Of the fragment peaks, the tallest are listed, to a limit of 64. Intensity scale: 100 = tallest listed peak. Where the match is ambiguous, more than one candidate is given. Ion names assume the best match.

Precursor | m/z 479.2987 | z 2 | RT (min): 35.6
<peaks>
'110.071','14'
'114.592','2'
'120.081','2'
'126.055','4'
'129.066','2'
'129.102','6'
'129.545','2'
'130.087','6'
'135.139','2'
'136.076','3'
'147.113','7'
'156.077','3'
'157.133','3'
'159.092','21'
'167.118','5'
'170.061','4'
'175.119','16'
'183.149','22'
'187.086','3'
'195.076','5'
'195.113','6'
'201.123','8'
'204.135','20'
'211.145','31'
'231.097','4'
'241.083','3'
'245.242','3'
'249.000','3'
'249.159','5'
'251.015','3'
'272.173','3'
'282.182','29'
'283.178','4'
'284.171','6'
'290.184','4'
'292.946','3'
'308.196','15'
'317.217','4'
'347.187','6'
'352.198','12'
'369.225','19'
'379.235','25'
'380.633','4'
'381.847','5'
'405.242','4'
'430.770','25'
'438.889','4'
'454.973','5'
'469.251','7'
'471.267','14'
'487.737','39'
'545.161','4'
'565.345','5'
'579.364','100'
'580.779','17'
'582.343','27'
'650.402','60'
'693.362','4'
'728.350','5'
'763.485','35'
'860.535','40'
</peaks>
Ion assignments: y1 at 175.119 | y2 at 272.173 | y3 at 369.225 | y5 at 579.364 | y5++ at 290.184 | y6 at 650.402 | y7 at 763.485 | y8 at 860.535 | y8++ at 430.770 | b2 at 195.113 | b3 at 308.196 | b4 at 379.235 | y3-NH3 at 352.198 | a2 at 167.118 | int PL-CO at 183.149 | int PL at 211.145 | int PLA at 282.182
Peptide matches:
  PPLAPLPPR 99%
PTMs: none; Molecular formula: C46H76N12O10; Calculated mass: 956.5807 Da; Matched intensity: 59%; Bond coverage: 7 of 8; Residues the ladder does not order: P5-L6

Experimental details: The sample comes from Homo sapiens. The method of fragmentation was HCD.